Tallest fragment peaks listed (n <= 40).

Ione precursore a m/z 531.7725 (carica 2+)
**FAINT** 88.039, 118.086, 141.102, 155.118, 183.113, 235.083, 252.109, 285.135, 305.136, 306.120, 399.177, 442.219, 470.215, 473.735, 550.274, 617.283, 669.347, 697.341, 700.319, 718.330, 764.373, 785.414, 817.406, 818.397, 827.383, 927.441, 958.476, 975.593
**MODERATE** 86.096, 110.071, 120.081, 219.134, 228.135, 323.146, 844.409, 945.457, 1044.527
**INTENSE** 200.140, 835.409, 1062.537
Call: NIANHFFTV (confidence 0.99)
Monoisotopic mass: 1061.5294 Da
Cleavages seen: 6 of 8
Protein: UDP-N-acetylhexosamine pyrophosphorylase (UAP1, Q16222)
Residues the ladder does not order: N1-I2, N4-H5
Peak identities: 118.09: y1 | 219.13: y2 | 764.37: y6 | 835.41: y7 | 228.14: b2 | 550.27: b5 | 697.34: b6 | 844.41: b7 | 945.46: b8 | 817.41: y7-H2O | 827.38: b7-NH3 | 927.44: b8-H2O | 200.14: a2 | 669.35: a6 | 1062.54: precursor | 252.11: NH internal | 285.14: HF internal | 323.15: ANH internal | 399.18: NHF internal | 470.22: ANHF internal | 86.10: imm. L/I | 110.07: imm. H | 120.08: imm. F

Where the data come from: The sample originates from Homo sapiens. HLA-I complexes from SK-N-MC/HLA-A*02:01 cells were immunoprecipitated (bb7.2 then w6/32) and acid-eluted. Peptides were fractionated on monolithic C18 RP-HPLC into pools, then analysed label-free on an Orbitrap Fusion. Experimental condition: run type: fraction series; strain: SK-N-MC expressing HLA-A*02:01; material: cells; health: Ewing sarcoma; treatment: untreated; extract: HLA class I peptides (bb7.2 immunoprecipitation); fraction: 8. No protease was used to prepare these peptides. Instrument used: Orbitrap Fusion.